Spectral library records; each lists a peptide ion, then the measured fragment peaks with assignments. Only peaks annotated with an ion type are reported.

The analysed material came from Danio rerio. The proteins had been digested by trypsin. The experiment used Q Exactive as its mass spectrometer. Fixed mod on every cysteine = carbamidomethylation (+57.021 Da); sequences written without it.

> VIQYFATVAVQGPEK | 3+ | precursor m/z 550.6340
999.551:8.02 "y10", 827.458:23.94 "y8", 805.421:13.12 "b7-H2O", 728.392:95.13 "y7", 710.364:7.64 "y13-H2O++"
657.355:48.21 "y6", 651.346:7.62 "b5", 558.287:24.55 "y5", 541.260:45.44 "y5-NH3", 540.273:10.70 "y5-H2O"
430.228:62.51 "y4", 412.180:8.47 "QGPE internal", 373.208:30.39 "y3", 341.217:31.84 "b3", 258.145:8.61 "y2-H2O"
213.159:30.50 "b2", 187.107:7.58 "y3++", 185.164:80.81 "a2", 147.112:38.78 "y1", 136.075:16.83 "Y immonium"
130.086:20.72 "y1-NH3", 129.102:47.09 "y1-H2O", 120.081:100.00 "F immonium"
Confidence: 99%

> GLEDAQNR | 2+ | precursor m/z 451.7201
732.322:26.72 "y6", 603.286:35.56 "y5", 488.260:30.59 "y4", 175.119:93.05 "y1", 171.113:34.48 "b2"
158.092:17.09 "y1-NH3", 143.118:100.00 "a2", 102.055:18.92 "E immonium", 101.071:17.14 "Q immonium", 86.097:84.54 "L/I immonium"
84.045:16.10 "E-H2O immonium"
Confidence: 98%

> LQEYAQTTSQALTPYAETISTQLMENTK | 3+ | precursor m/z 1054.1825
1826.903:6.73 "y16", 1725.829:54.79 "y15", 1708.830:8.98 "y15-NH3", 1707.831:7.82 "y15-H2O", 1628.789:6.90 "y14"
1465.709:18.32 "y13", 1435.708:9.58 "b13", 1417.698:10.97 "b13-H2O", 1394.673:27.00 "y12", 1377.654:8.83 "y12-NH3"
1376.652:8.40 "y12-H2O", 1334.657:11.76 "b12", 1265.634:33.84 "y11", 1221.562:21.68 "b11", 1203.566:6.71 "b11-H2O"
1164.587:30.05 "y10", 1132.506:15.23 "b10-H2O", 1051.505:100.00 "y9", 1034.492:8.61 "y9-NH3", 1004.467:8.33 "b9-H2O"
964.473:34.42 "y8", 917.431:11.24 "b8-H2O", 863.424:27.03 "y7", 854.913:7.23 "y15-NH3++", 847.402:8.72 "y7-NH3 M+1"
846.405:8.47 "y7-NH3", 845.410:8.11 "y7-H2O", 834.395:13.38 "b7", 816.384:8.33 "b7-H2O", 735.370:28.74 "y6"
733.349:12.56 "b6", 622.287:34.96 "y5", 605.288:11.38 "b5", 562.252:16.06 "PYAET internal", 534.254:7.82 "b4"
491.245:32.30 "y4", 473.233:8.58 "y4-H2O", 461.202:26.71 "PYAE internal", 433.207:7.53 "TPYA internal", 371.190:23.05 "b3"
364.150:7.17 "EYA internal", 362.206:21.03 "y3", 332.159:26.95 "PYA internal", 261.123:31.32 "PY internal", 258.108:11.84 "QE internal"
248.159:13.61 "y2", 242.149:28.03 "b2", 233.128:28.88 "PY-CO internal"
Confidence: 99%

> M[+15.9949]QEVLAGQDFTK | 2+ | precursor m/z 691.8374
1218.599:10.93 "y11-NH3", 1107.568:34.22 "y10", 1089.547:16.22 "y10-H2O", 978.524:56.47 "y9", 879.456:98.18 "y8"
766.371:100.00 "y7", 695.333:70.15 "y6", 638.313:9.06 "y5", 510.257:26.05 "y4", 504.211:30.96 "b4"
476.219:16.02 "a4", 405.142:81.04 "b3", 395.230:31.27 "y3", 388.119:13.90 "b3-NH3", 372.151:14.15 "AGQD internal"
341.145:26.40 "b3-CH4SO", 301.115:12.50 "GQD internal", 276.101:86.95 "b2", 259.074:43.16 "b2-NH3", 248.160:30.62 "y2"
212.102:22.08 "b2-CH4SO", 147.113:54.37 "y1", 130.086:21.47 "y1-NH3", 129.102:65.66 "y1-H2O", 120.081:52.16 "F immonium"
102.055:19.65 "E immonium", 101.071:30.70 "Q immonium"
Confidence: 99%

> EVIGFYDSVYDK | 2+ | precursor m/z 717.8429
1206.565:22.79 "y10", 1093.482:68.55 "y9", 1036.460:17.26 "y8", 889.392:45.92 "y7", 871.381:2.40 "y7-H2O"
726.328:23.52 "y6", 611.301:23.01 "y5", 538.234:2.55 "y9-H2O++", 528.280:2.46 "b5-H2O", 524.274:9.74 "y4"
483.189:4.09 "GFYD internal", 465.198:3.85 "YDSV internal", 425.203:39.50 "y3", 399.221:3.15 "b4", 381.212:14.61 "b4-H2O"
368.159:2.89 "GFY internal", 366.128:4.51 "YDS internal", 348.118:5.14 "YDS-H2O internal", 342.203:3.13 "b3", 324.191:14.49 "b3-H2O"
318.181:6.95 "IGF internal", 311.138:2.47 "FY internal", 283.143:5.65 "FY-CO internal", 279.097:6.41 "YD internal", 262.139:14.26 "y2"
229.118:54.74 "b2", 213.160:2.88 "VI internal", 211.108:16.58 "b2-H2O", 205.097:5.52 "GF internal", 201.123:100.00 "a2"
187.108:3.88 "SV internal", 185.165:5.41 "VI-CO internal", 177.102:7.96 "GF-CO internal", 171.113:10.77 "IG internal", 147.113:15.49 "y1"
143.118:5.68 "IG-CO internal", 136.075:19.47 "Y immonium", 130.086:7.34 "y1-NH3", 129.102:12.85 "y1-H2O", 120.081:53.52 "F immonium"
102.055:7.89 "a1"
Confidence: 99%

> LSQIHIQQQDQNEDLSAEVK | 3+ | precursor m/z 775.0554
1375.625:27.53 "y12", 1247.566:41.83 "y11", 1230.545:17.48 "y11-NH3", 1191.602:27.57 "b10", 1132.534:19.30 "y10"
1115.524:58.84 "y10-NH3", 1080.506:57.28 "b19-NH3++", 1076.584:28.29 "b9", 1004.490:90.76 "y9", 948.528:60.20 "b8"
890.444:73.02 "y8", 872.420:23.28 "y8-H2O", 820.470:73.25 "b7", 761.407:100.00 "y7", 692.412:67.24 "b6"
646.377:64.07 "y6", 579.327:89.02 "b5", 558.260:17.56 "y10-NH3++", 551.326:25.00 "a5", 533.293:91.51 "y5"
507.267:18.98 "HIQQ internal", 466.242:25.69 "SQIH internal", 446.260:49.94 "y4", 379.207:19.83 "QIH internal", 375.221:18.41 "y3"
372.151:26.52 "QQD internal", 364.234:19.30 "IHI internal", 358.134:19.99 "DQN internal", 357.212:26.91 "y3-H2O", 329.180:31.11 "b3"
311.171:19.32 "b3-H2O", 288.117:30.50 "SAE internal", 246.181:68.11 "y2", 201.123:57.54 "b2", 173.128:37.64 "a2"
Confidence: 99%